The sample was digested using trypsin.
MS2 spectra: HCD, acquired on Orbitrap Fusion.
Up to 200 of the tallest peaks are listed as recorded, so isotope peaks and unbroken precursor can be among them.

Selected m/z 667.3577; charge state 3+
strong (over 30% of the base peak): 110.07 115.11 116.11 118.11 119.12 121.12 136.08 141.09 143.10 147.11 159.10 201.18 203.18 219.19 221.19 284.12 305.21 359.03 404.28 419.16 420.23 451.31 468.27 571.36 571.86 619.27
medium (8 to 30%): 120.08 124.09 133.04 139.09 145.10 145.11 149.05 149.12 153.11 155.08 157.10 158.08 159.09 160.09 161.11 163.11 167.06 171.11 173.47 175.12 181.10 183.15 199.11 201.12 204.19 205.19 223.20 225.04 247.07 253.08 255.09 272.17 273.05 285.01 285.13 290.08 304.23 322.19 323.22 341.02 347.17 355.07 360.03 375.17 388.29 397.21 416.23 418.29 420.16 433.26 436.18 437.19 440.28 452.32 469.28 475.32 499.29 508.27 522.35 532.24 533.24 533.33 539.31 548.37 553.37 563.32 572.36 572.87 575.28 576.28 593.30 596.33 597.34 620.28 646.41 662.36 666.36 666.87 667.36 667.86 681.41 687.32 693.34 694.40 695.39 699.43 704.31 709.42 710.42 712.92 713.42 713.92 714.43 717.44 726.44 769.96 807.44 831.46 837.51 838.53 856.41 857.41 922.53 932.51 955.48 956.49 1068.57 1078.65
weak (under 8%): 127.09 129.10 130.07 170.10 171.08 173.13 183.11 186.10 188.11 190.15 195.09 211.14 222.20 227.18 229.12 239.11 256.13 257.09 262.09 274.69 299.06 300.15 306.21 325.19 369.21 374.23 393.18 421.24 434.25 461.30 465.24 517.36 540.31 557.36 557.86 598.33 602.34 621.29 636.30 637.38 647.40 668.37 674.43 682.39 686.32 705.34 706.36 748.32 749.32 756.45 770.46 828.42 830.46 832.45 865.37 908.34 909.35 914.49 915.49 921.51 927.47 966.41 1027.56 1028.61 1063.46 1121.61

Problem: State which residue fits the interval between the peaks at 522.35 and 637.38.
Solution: It works out to 115.03, which fits aspartate (D) (residue mass 115.03).

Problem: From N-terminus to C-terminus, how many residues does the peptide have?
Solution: Its length is 12 residues.

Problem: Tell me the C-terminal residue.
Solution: Lysine, symbol K.

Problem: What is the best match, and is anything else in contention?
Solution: [iTRAQ8plex]-N[Deamidated]IC[Carbamidomethyl]YVITHGDAK[iTRAQ8plex] (99%)

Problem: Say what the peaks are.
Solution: 110.07: immonium H; 115.11: reporter; 116.11: reporter; 118.11: reporter; 119.12: reporter; 121.12: reporter; 133.04: immonium C(cam); 136.08: immonium Y; 416.23: y5 2+; 420.23: b1; 421.24: b1 13C; 451.31: y1; 452.32: y1 13C; 522.35: y2; 533.33: b2; 637.38: y3; 667.36: precursor 3+; 694.40: y4; 828.42: a4; 831.46: y5; 856.41: b4; 857.41: b4 13C; 914.49: y6-H2O; 915.49: y6-H2O 13C; 932.51: y6; 955.48: b5; 956.49: b5 13C; 1068.57: b6

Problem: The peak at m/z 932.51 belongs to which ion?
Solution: mz=932.51; ion=y6; description=the last 6 residues (THGDAK), charge 1+

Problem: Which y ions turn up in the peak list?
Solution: y1, y2, y3, y4, y5 and y6.